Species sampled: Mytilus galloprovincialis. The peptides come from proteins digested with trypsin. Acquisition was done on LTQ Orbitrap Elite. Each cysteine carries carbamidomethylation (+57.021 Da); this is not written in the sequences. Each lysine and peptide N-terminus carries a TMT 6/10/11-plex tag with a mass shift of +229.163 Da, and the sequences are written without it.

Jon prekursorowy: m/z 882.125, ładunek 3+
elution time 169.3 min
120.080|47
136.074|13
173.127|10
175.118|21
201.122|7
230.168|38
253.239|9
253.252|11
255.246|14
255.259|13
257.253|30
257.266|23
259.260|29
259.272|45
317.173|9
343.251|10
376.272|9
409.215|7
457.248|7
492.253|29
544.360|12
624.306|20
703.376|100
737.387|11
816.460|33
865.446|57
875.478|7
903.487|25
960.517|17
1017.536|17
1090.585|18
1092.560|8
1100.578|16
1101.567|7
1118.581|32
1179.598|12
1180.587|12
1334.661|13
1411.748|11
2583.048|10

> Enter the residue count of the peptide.
25 residues.

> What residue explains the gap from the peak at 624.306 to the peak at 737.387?
The gap is 113.081, which matches leucine or isoleucine (L/I), residue mass 113.084.

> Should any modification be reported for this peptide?
No.

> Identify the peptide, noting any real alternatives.
LGTSDLSGGTFSLSNIGAIGGTYAR, probability 0.99

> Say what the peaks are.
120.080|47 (imm(F))
136.074|13 (imm(Y))
173.127|10 (internal LS-CO)
175.118|21 (y1)
201.122|7 (internal LS)
230.168|38 (cleaved tag)
253.239|9 (unassigned)
253.252|11 (unassigned)
255.246|14 (unassigned)
255.259|13 (unassigned)
257.253|30 (unassigned)
257.266|23 (unassigned)
259.260|29 (unassigned)
259.272|45 (unassigned)
317.173|9 (unassigned)
343.251|10 (b1)
376.272|9 (unassigned)
409.215|7 (y3)
457.248|7 (unassigned)
492.253|29 (y4-H2O)
544.360|12 (unassigned)
624.306|20 (y6)
703.376|100 (b5)
737.387|11 (y7)
816.460|33 (b6)
865.446|57 (y9)
875.478|7 (unassigned)
903.487|25 (b7)
960.517|17 (b8)
1017.536|17 (b9)
1090.585|18 (a10)
1092.560|8 (y11)
1100.578|16 (b10-H2O)
1101.567|7 (unassigned)
1118.581|32 (b10)
1179.598|12 (y12)
1180.587|12 (unassigned)
1334.661|13 (b12-H2O)
1411.748|11 (unassigned)
2583.048|10 (unassigned)

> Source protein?
Dihydrolipoamide acetyltransferase component of pyruvate dehydrogenase complex (MGAL_10B015372, A0A8B6H9P5), residues 400 to 424.

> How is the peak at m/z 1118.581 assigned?
m/z 1118.581: b10, the first 10 residues (LGTSDLSGGT), charge 1+.